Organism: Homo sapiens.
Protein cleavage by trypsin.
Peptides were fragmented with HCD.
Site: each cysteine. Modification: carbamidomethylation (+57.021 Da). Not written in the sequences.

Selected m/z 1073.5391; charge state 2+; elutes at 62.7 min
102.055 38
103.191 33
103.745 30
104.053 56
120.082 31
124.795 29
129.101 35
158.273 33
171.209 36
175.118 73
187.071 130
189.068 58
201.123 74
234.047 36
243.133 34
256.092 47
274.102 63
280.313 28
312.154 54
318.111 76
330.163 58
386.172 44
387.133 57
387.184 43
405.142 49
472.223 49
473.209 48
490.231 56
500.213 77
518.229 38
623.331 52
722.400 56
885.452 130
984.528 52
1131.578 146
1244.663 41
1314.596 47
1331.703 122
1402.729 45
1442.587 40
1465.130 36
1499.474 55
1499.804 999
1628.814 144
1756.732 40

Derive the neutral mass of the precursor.
Subtract 1.00728 from the m/z and multiply the result by 2: 2145.064 Da.

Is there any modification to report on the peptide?
No reportable modification.

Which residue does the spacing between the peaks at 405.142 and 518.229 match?
Delta = 113.087; match: leucine or isoleucine (L/I) (residue mass 113.084).

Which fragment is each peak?
y1+ 175.118, y4+ 623.331, y5+ 722.400, y6+ 885.452, y7+ 984.528, y8+ 1131.578, y9+ 1244.663, y10+ 1331.703, y11+ 1402.729, y12+ 1499.804, b2+ 189.068, b3+ 318.111, b4+ 405.142, b5+ 518.229, b4-H2O+ 387.133, b5-H2O+ 500.213, a5+ 490.231, GE internal 187.071, SL internal 201.123, LE internal 243.133, GES-H2O internal 256.092, GES internal 274.102, ESL-H2O internal 312.154, ESL internal 330.163, GESL internal 387.184, imm. E 102.055, imm. M 104.053, imm. F 120.082

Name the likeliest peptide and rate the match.
MGESLEPASLFVYVWYVR
Certainty: secure

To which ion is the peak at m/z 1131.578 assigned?
m/z: 1131.578 | Ion: y8+ | Description: the last 8 residues (FVYVWYVR), charge 1+

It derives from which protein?
1-phosphatidylinositol 4,5-bisphosphate phosphodiesterase zeta-1 (PLCZ1, Q86YW0), residues 591 to 608.